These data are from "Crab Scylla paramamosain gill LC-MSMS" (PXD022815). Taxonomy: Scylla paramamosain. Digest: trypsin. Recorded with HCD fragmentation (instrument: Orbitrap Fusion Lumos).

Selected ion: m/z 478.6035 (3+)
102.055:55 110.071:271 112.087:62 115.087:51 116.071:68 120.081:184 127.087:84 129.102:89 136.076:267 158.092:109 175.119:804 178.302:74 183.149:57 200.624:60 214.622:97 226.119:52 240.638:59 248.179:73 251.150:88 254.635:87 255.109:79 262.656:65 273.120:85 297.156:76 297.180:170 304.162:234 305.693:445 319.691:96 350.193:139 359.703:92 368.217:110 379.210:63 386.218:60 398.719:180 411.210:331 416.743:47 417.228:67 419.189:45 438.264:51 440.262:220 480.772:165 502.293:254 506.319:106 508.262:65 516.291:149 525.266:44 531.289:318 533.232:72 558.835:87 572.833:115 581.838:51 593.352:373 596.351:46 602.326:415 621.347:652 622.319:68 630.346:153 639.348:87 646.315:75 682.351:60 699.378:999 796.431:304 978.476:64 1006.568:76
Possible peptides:
  DRRPLPPAGALDR	0.99
Formula: C61H104N22O18; Precursor error: -0.9 ppm; Explained intensity: 61%; Protein match: RRM domain-containing protein (O3P69_016372, A0AAW0TDX0); Location: 157-169; Precursor neutral mass: 1432.789 Da; Order not fixed by the main ion series: P4-L5
Ions assigned: y(1) = 175.119, y(5) = 531.289, y(6) = 602.326, y(7) = 699.378, y(7)++ = 350.193, y(8) = 796.431, y(8)++ = 398.719, y(10) = 1006.568, y(11)++ = 581.838, y(12)+++ = 440.262, b(3)++ = 214.622, b(5)++ = 319.691, b(6)++ = 368.217, b(7)++ = 416.743, b(9)++ = 480.772, b(10)++ = 516.291, b(11)++ = 572.833, b(12)++ = 630.346, y(1)-NH3 = 158.092, y(2)-NH3 = 273.120, y(7)-NH3 = 682.351, b(2)-NH3 = 255.109, b(3)-NH3 = 411.210, b(4)-NH3 = 508.262, b(4)-NH3++ = 254.635, b(5)-NH3 = 621.347, b(6)-NH3++ = 359.703, PAG internal = 226.119, PAGA internal = 297.156, PAGALD internal = 525.266, imm. R-NH3 = 112.087